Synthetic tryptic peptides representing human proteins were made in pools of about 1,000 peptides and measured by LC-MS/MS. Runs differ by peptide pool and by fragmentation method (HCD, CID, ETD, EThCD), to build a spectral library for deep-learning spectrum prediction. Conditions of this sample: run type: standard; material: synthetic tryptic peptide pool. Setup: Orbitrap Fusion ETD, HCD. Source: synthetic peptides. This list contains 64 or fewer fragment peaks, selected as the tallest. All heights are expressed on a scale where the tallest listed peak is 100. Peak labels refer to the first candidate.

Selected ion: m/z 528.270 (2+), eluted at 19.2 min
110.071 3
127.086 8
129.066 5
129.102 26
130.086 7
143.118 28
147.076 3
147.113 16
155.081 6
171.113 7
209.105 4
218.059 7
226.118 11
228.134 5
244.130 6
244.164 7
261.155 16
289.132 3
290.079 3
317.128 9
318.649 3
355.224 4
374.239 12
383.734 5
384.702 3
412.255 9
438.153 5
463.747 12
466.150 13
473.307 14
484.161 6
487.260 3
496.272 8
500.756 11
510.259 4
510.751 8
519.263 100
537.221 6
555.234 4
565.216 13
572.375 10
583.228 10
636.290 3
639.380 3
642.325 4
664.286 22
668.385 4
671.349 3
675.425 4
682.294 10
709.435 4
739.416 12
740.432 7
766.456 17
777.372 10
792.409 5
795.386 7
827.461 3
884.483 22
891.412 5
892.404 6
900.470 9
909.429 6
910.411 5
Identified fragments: 110.071 [imm H], 129.102 [y1-H2O], 130.086 [y1-NH3], 147.113 [y1], 218.059 [internal C[+57.0215]G], 228.134 [internal LN], 244.130 [y2-NH3], 261.155 [y2], 290.079 [b2], 355.224 [y6 2+], 374.239 [y3], 383.734 [y7 2+], 463.747 [y8 2+], 466.150 [b4-H2O], 473.307 [y4], 484.161 [b4], 519.263 [prec-H2O 2+], 555.234 [a5], 565.216 [b5-H2O], 572.375 [y5], 583.228 [b5], 664.286 [b6-H2O], 682.294 [b6], 709.435 [y6], 766.456 [y7], 777.372 [b7-H2O], 795.386 [b7], 891.412 [b8-H2O], 892.404 [b8-NH3], 909.429 [b8]
Proposed sequence: EC[+57.0215]GHVVLNK
Match confidence: confident, 99%
Calculated monoisotopic mass: 1054.5230 Da; Matched intensity: 62%; Bonds covered: 8 of 8; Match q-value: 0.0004; Measured neutral mass: 1054.525 Da; Cleavage: one end was not made by the enzyme; Order not fixed by the main ion series: none